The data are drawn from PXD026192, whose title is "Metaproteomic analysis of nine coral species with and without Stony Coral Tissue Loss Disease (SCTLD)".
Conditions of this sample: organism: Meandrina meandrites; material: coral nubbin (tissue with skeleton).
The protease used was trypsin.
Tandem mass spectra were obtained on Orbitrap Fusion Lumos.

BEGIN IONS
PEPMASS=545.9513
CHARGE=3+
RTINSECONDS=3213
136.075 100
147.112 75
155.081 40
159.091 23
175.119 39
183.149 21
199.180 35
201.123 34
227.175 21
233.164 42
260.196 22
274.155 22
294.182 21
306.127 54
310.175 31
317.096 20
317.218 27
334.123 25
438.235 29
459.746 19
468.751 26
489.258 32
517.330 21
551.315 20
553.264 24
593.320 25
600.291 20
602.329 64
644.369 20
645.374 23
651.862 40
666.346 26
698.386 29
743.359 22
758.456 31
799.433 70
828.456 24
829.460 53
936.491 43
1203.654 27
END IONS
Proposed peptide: IIEEDIENYASVIK 0.65
Observed mass: 1634.832 Da
Annotation: 136.075 is imm Y, 147.112 is y1, 199.180 is a2, 227.175 is b2, 260.196 is y2, 517.330 is y5, 600.291 is b5